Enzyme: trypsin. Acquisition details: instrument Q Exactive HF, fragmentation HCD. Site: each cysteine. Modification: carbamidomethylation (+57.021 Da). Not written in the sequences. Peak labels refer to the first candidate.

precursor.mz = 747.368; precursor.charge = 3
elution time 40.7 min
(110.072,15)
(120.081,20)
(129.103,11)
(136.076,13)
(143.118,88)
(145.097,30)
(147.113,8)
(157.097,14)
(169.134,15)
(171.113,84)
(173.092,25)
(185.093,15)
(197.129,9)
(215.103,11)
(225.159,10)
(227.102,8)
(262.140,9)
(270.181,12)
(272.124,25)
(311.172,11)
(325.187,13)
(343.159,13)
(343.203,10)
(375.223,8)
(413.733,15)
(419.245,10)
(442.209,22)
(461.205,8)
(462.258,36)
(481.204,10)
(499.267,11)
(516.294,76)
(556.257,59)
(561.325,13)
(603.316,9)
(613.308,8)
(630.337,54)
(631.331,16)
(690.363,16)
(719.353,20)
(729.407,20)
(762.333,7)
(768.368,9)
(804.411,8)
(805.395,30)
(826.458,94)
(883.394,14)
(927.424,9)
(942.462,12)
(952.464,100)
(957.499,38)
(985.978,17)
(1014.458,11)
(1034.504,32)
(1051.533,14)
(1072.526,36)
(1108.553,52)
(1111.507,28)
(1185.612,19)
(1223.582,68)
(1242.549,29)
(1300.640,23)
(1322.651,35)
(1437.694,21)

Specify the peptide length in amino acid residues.
Residues: 20.

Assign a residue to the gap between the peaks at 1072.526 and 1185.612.
The spacing of 113.086 matches leucine or isoleucine (L/I), whose residue mass is 113.084.

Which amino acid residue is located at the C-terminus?
The residue is arginine (R).

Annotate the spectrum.
y3 = 419.245 | y4 = 516.294 | y5 = 630.337 | y6 = 729.407 | y7 = 826.458 | y7 2+ = 413.733 | y8 = 957.499 | y9 = 1072.526 | y10 = 1185.612 | y11 = 1300.640 | y12 = 1437.694 | y12 2+ = 719.353 | y14 2+ = 804.411 | y16 2+ = 942.462 | y17 2+ = 985.978 | y18 2+ = 1034.504 | b2 = 173.092 | y4-NH3 = 499.267 | y5-NH3 = 613.308 | a2 = 145.097 | internal PVN = 311.172 | internal PSFE = 461.205 | internal HDID = 481.204 | immonium H = 110.072 | immonium F = 120.081

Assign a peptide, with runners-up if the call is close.
1. ATPSFEGIHDIDMPVNPPFR | 99%

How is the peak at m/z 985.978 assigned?
Peak m/z 985.978 -> y17 2+: the last 17 residues (SFEGIHDIDMPVNPPFR), charge 2+.

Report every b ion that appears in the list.
b2.

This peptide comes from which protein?
Acetyl-CoA hydrolase (ACH1, P32316), residues 182 to 201.